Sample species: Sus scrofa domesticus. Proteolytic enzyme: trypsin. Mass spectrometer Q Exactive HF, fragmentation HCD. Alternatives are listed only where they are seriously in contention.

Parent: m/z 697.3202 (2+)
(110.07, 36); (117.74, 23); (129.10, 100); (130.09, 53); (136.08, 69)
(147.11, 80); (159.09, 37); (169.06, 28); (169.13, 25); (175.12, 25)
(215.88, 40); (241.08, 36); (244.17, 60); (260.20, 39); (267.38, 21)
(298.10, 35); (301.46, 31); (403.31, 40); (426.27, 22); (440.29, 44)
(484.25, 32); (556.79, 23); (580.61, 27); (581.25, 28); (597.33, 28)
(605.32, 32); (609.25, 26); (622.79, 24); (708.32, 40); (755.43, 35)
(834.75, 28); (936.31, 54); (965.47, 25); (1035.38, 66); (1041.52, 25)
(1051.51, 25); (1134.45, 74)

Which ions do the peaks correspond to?
y1 +K 147.11; y2 +I 260.20; y6 755.43; y8++ +PD 484.25; b2 +(pyro)-QG 169.06; b3 +E 298.10; b8 936.31; b9 +V 1035.38; b10 +V 1134.45; y1-H2O 129.10; y1-NH3 130.09; internal PDHC(cam)V 609.25; internal PDHC(cam)VV 708.32; immonium H 110.07

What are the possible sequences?
(pyro)-QGEEPDHC(cam)VVIK
ID confidence: 0.90

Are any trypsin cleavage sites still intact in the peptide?
It has none.

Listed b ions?
b2, b3, b8, b9 and b10.

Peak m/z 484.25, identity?
m/z 484.25 is assigned as y8++, that is, the last 8 residues (PDHCVVIK), charge 2+.